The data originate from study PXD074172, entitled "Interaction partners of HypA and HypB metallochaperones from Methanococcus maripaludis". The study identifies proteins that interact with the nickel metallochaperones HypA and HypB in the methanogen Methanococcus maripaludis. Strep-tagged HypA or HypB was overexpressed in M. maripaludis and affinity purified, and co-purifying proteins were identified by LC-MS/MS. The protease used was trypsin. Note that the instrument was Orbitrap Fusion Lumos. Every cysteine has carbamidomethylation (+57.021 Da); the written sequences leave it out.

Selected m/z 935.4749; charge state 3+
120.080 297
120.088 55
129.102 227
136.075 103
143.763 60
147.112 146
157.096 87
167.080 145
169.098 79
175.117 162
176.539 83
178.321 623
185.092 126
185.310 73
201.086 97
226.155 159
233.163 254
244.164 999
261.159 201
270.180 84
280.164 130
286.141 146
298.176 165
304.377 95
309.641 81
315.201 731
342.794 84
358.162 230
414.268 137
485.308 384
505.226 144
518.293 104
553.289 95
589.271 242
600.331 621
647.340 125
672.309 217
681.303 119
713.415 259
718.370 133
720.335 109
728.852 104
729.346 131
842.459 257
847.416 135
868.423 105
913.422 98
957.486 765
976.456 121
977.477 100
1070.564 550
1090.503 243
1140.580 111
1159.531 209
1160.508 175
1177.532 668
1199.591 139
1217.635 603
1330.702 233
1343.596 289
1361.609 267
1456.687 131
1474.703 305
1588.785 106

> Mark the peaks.
y(1) +K (147.11), y(2) +P (244.16), y(3) +A (315.20), y(4) +V (414.27), y(5) +A (485.31), y(6) +D (600.33), y(7) +I (713.42), y(8) +E (842.46), y(9) +D (957.49), y(10) +I (1070.56), y(11) +F (1217.64), y(12) +I (1330.70), b(4) (518.29), b(5) +E (647.34), b(6) +A (718.37), b(7) +E (847.42), b(8) +E (976.46), b(9) +N (1090.50), b(10) +S (1177.53), b(10)(2+) (589.27), b(12) +PS (1361.61), b(12)(2+) (681.30), b(13) +I (1474.70), y(1)-H2O (129.10), y(2)-H2O (226.16), y(3)-NH3 (298.18), y(22)-H2O(2+) (1199.59), b(10)-H2O (1159.53), b(10)-NH3 (1160.51), b(12)-H2O (1343.60), b(12)-H2O(2+) (672.31), b(13)-H2O (1456.69), b(13)-H2O(2+) (728.85), b(13)-NH3(2+) (729.35), internal SP-CO (157.10), internal SP-H2O (167.08), internal AP (169.10), internal SP (185.09), internal EA (201.09), internal IF-CO (233.16), internal IF (261.16), internal DAV (286.14), internal IDE (358.16), internal FIDE (505.23), Imm-F (120.08)

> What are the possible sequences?
KIFEEAEENSPSIIFIDEIDAVAPK
Match probability: 0.99

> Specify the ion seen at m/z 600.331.
m/z 600.331 is assigned as y(6), that is, the last 6 residues (DAVAPK), charge 1+.

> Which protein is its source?
Transitional endoplasmic reticulum ATPase (HNP90_001369, A0A7J9PIB7), residues 261 to 285 (not unique: other genes encoding it, 5).